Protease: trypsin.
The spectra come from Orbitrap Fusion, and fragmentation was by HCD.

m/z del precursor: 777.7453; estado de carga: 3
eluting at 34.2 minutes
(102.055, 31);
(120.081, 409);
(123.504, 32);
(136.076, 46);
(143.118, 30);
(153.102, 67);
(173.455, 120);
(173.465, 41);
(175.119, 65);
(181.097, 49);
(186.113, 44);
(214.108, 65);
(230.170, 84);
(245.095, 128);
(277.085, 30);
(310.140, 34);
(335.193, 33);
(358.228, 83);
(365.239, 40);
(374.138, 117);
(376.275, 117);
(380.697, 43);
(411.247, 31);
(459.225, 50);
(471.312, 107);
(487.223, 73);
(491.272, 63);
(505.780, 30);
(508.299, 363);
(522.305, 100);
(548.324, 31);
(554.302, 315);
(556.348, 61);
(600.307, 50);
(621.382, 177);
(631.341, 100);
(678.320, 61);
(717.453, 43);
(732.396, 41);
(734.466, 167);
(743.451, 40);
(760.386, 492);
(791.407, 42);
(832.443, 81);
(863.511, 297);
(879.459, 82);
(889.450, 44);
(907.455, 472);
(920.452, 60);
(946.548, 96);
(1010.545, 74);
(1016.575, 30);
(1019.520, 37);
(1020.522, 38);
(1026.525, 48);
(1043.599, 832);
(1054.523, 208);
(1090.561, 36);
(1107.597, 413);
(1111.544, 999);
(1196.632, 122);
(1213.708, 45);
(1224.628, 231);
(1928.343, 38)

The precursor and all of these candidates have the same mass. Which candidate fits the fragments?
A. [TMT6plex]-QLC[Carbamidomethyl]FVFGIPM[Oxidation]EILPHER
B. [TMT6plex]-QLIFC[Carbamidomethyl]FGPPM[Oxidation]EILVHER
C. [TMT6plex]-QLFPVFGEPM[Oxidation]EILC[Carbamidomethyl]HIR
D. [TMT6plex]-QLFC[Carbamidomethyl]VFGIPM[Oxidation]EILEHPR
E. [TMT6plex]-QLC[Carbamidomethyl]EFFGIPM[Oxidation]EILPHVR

Answer: E

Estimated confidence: 99%
Annotation: 102.06 = immonium E | 120.08 = immonium F | 175.12 = y1 | 230.17 = whole tag | 245.10 = int. PM[Oxidation] | 277.09 = int. M[Oxidation]E | 358.23 = b1 | 374.14 = int. PM[Oxidation]E | 411.25 = y3 | 471.31 = b2 | 487.22 = int. IPM[Oxidation]E | 491.27 = y4-NH3 | 505.78 = y8^2 | 508.30 = y4 | 522.31 = y9-CH4SO^2 | 554.30 = y9^2 | 600.31 = int. PM[Oxidation]EIL | 621.38 = y5 | 631.34 = b3 | 732.40 = a4 | 734.47 = y6 | 760.39 = b4 | 863.51 = y7 | 879.46 = a5 | 889.45 = b5-H2O | 907.46 = b5 | 946.55 = y8-CH4SO | 1010.55 = y8 | 1020.52 = b15-H2O^2 | 1026.53 = a6 | 1043.60 = y9-CH4SO | 1054.52 = b6 | 1090.56 = y9-NH3 | 1107.60 = y9 | 1111.54 = b7 | 1196.63 = a8 | 1213.71 = y11-CH4SO | 1224.63 = b8